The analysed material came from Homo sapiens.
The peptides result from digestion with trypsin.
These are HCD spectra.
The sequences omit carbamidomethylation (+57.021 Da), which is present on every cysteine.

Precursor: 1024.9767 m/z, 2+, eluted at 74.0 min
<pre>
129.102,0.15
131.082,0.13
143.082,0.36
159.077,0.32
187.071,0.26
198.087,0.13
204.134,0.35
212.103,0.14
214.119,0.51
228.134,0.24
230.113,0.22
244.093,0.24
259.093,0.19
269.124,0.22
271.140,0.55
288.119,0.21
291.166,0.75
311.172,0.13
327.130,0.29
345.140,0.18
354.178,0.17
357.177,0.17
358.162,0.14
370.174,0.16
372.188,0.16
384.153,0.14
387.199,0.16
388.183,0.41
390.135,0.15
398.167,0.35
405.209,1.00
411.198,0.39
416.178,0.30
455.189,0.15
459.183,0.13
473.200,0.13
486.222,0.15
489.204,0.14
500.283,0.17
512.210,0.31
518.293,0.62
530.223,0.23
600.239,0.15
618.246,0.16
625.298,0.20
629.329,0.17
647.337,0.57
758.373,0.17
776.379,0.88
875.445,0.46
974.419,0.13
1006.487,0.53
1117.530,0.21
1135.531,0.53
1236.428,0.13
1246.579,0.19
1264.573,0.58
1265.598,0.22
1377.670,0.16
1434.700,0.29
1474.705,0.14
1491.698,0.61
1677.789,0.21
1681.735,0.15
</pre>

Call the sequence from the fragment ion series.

With a charge of 2+, the precursor at m/z 1024.9767 amounts to 2047.939 Da as a neutral molecule.

The y series is read from the C-terminus and starts from water plus a proton (19.018):
y2 204.134: +185.116 = a gap that could be G + K
y3 291.166: +87.032 = S
y4 405.209: +114.043 = N
y5 518.293: +113.084 = L/I
y6 647.337: +129.044 = E
y7 776.379: +129.042 = E
y8 875.445: +99.066 = V
y9 1006.487: +131.042 = M
y10 1135.531: +129.044 = E
y11 1264.573: +129.042 = E
y12 1377.670: +113.097 = L/I
y ion 1491.698: +114.028 = perhaps N, or G + G
Between the last y ion and the whole peptide (MH+): 557.25 = a stretch that the mass alone does not identify

Start at 1.007 (a proton) and follow the b series from the N-terminus:
b ion 143.082: +142.075 = perhaps A + A
b ion 214.119: +71.037 = A
b ion 271.140: +57.021 = G
b ion 372.188: +101.048 = T

Between the cleavages of b 372.188 and y 1491.698, by the precursor mass: 186.07 = a gap that could be W, or A + D, or E + G

Sequence with mass gaps: {142.075}AGT{186.07}{114.028}LEEMVEELNS{185.116}. I and L are not distinguished.

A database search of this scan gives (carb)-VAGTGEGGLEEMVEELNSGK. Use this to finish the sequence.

142.075 = (carb)-V (calculated 142.074)
186.07 = GE (calculated 186.064)
114.028 = GG (calculated 114.043)
185.116 = GK (calculated 185.116)
Total: 2047.937 Da calculated, 2047.939 Da from the precursor.

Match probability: 0.99
Interpreted peaks:
129.102	y1-H2O
131.082	internal-GT-CO
143.082	b1
159.077	internal-GT
187.071	internal-GE
204.134	y2
212.103	internal-AGT-H2O
214.119	b2
228.134	internal-LN
230.113	internal-AGT
244.093	internal-GEG
259.093	internal-EE
271.140	b3
288.119	internal-TGE
291.166	y3
345.140	internal-GTGE
354.178	b4-H2O
357.177	internal-ELN
358.162	internal-VEE
372.188	b4
387.199	y4-H2O
388.183	y4-NH3
390.135	internal-EEM
405.209	y4
411.198	b5-H2O
486.222	internal-EELN
489.204	internal-EEMV
500.283	y5-H2O
518.293	y5
629.329	y6-H2O
647.337	y6
758.373	y7-H2O
776.379	y7
875.445	y8
1006.487	y9
1117.530	y10-H2O
1135.531	y10
1264.573	y11
1377.670	y12
1491.698	y14